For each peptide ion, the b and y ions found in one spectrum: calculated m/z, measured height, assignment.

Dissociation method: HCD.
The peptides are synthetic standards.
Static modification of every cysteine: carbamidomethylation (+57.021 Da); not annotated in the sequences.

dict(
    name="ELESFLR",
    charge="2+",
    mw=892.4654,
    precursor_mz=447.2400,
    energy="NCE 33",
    mzs=[175.119, 243.134, 261.655, 288.203, 326.177, 435.271, 522.303, 651.346, 764.430],
    intensities=[475, 86, 9, 345, 24, 324, 999, 934, 57],
    assignment=["y1", "b2", "y4²⁺", "y2", "y5²⁺", "y3", "y4", "y5", "y6"]
)

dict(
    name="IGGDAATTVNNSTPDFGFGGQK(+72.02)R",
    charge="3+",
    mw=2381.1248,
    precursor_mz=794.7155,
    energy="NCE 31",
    mzs=[171.113, 175.119, 228.134, 343.161, 375.235, 382.706, 484.751, 485.235, 503.294, 560.315, 586.283, 590.791, 617.337, 687.331, 764.405, 786.399, 821.426, 968.495, 1014.485, 1083.522, 1104.514, 1180.575, 1281.622, 1368.654, 1482.697],
    intensities=[231, 450, 83, 171, 149, 92, 121, 168, 69, 283, 229, 554, 748, 7, 305, 954, 588, 405, 49, 113, 39, 999, 11, 42, 22],
    assignment=["b2", "y1", "b3", "b4", "y2", "y6²⁺", "y8²⁺", "b6", "y3", "y4", "b7", "y10²⁺", "y5", "b8", "y6", "b9", "y7", "y8", "b11", "y9", "b22²⁺", "y10", "y11", "y12", "y13"]
)

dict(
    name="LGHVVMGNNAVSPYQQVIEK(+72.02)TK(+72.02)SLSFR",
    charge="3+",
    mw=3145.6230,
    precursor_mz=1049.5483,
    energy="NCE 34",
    mzs=[175.119, 308.172, 322.187, 407.240, 409.219, 461.732, 497.250, 506.309, 522.303, 609.336, 637.349, 694.370, 808.413, 809.452, 910.499, 922.456, 993.493, 1092.562, 1110.615, 1179.594, 1239.658, 1352.742, 1451.810, 1579.869, 1707.928],
    intensities=[308, 198, 128, 275, 448, 61, 79, 255, 131, 457, 203, 55, 132, 310, 631, 137, 329, 522, 420, 419, 818, 999, 308, 161, 73],
    assignment=["y1", "b3", "y2", "b4", "y3", "b9²⁺", "b10²⁺", "b5", "y4", "y5", "b6", "b7", "b8", "y6", "y7", "b9", "b10", "b11", "y8", "b12", "y9", "y10", "y11", "y12", "y13"]
)

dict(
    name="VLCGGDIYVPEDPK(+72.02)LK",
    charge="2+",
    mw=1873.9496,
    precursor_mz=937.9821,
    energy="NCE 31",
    mzs=[147.113, 213.160, 260.197, 373.190, 430.212, 460.313, 487.233, 499.282, 557.366, 672.393, 715.344, 723.380, 801.435, 808.387, 898.488, 977.476, 997.556, 1160.620, 1273.704, 1388.731, 1415.651, 1445.752, 1502.774, 1728.851],
    intensities=[67, 100, 30, 12, 114, 24, 26, 8, 853, 118, 3, 5, 16, 3, 999, 29, 185, 249, 38, 13, 1, 36, 60, 1],
    assignment=["y1", "b2", "y2", "b3", "b4", "y3", "b5", "y8²⁺", "y4", "y5", "b7", "y12²⁺", "y6", "b14²⁺", "y7", "b9", "y8", "y9", "y10", "y11", "b13", "y12", "y13", "b15"]
)

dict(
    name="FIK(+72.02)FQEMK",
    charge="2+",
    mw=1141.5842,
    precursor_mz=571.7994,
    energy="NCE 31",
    mzs=[147.113, 261.160, 268.131, 278.153, 368.705, 407.196, 441.723, 461.276, 498.265, 535.254, 608.344, 682.323, 882.439, 995.523],
    intensities=[198, 170, 3, 176, 8, 112, 101, 130, 84, 133, 13, 468, 999, 90],
    assignment=["y1", "b2", "y4²⁺", "y2", "b5²⁺", "y3", "y6²⁺", "b3", "y7²⁺", "y4", "b4", "y5", "y6", "y7"]
)

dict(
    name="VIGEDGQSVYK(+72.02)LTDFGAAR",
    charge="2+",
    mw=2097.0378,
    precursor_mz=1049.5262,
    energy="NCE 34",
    mzs=[175.119, 213.160, 246.156, 270.181, 317.193, 374.215, 399.224, 514.251, 521.283, 636.310, 737.358, 850.442, 885.431, 1050.558, 1213.621, 1312.690, 1361.695, 1399.722, 1527.780, 1584.802, 1699.829, 1885.893],
    intensities=[385, 219, 71, 98, 27, 163, 43, 55, 701, 195, 340, 456, 20, 436, 999, 232, 86, 544, 42, 166, 110, 67],
    assignment=["y1", "b2", "y2", "b3", "y3", "y4", "b4", "b5", "y5", "y6", "y7", "y8", "b9", "y9", "y10", "y11", "b12", "y12", "y13", "y14", "y15", "y17"]
)

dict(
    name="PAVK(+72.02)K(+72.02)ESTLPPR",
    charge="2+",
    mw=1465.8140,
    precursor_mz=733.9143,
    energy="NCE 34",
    mzs=[169.097, 175.119, 268.166, 272.172, 369.224, 399.224, 400.219, 468.282, 482.309, 583.356, 600.335, 668.398, 670.388, 797.440, 799.431, 999.547, 1199.663, 1298.731, 1369.769],
    intensities=[322, 312, 130, 131, 999, 98, 34, 150, 51, 37, 91, 40, 229, 51, 276, 468, 372, 173, 146],
    assignment=["b2", "y1", "b3", "y2", "y3", "b6²⁺", "y7²⁺", "b4", "y4", "y5", "y9²⁺", "b5", "y6", "b6", "y7", "y8", "y9", "y10", "y11"]
)

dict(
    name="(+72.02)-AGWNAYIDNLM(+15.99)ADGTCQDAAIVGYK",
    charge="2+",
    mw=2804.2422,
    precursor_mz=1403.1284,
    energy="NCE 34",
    mzs=[147.113, 310.176, 367.198, 466.266, 579.350, 650.387, 721.424, 836.451],
    intensities=[330, 213, 999, 792, 388, 248, 289, 210],
    assignment=["y1", "y2", "y3", "y4", "y5", "y6", "y7", "y8"]
)